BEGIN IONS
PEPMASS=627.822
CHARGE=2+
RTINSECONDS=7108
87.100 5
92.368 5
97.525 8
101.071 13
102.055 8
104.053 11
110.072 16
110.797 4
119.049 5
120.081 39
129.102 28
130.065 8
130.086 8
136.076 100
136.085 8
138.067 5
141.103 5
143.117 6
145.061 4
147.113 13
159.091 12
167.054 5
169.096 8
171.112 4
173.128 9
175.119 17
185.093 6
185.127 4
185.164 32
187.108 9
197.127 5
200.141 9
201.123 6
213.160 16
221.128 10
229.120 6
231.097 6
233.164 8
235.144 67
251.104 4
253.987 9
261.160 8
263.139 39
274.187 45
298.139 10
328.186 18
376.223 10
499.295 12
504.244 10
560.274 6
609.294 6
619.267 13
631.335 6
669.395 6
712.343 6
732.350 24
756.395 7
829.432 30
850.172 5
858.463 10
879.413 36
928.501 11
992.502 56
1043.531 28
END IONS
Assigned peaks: {"175.119": "y1", "274.187": "y2", "504.244": "y4", "619.267": "y5", "732.350": "y6", "879.413": "y7", "992.502": "y8", "263.139": "b2", "376.223": "b3", "235.144": "a2", "185.164": "internal VL-CO", "201.123": "internal LD-CO", "213.160": "internal VL", "229.120": "internal LD", "233.164": "internal LF-CO", "261.160": "internal LF", "120.081": "immonium F", "136.076": "immonium Y"}
Leading candidate: YVLFLDDDVR
Match confidence: 0.99
Alternatives: none
Molecular formula: C58H87N13O18
Monoisotopic mass: 1253.6292 Da
Explained intensity: 56%
Cleavages seen: 7 of 9
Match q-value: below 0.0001
Precursor neutral mass: 1253.629 Da
Residues the ladder does not order: Y1-V2

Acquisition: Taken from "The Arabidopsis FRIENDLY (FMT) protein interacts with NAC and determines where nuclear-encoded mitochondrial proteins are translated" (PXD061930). The specimen is from Arabidopsis thaliana. The study asks which proteins are near the Arabidopsis FRIENDLY (FMT) protein during translation, using TurboID proximity labelling. Seedlings expressing Turbo-FMT or the Turbo-YFP control were labelled with biotin, with or without prior cycloheximide to block translation. Biotinylated proteins were purified and identified by LC-MS/MS. Sample conditions: material: seedlings; time: 8 days growth, 6 h biotin labelling; medium: liquid medium; extract: streptavidin-purified biotinylated proteins, on-bead trypsin digest. Peptides were produced with trypsin as the protease. MS/MS acquired on Q Exactive Plus.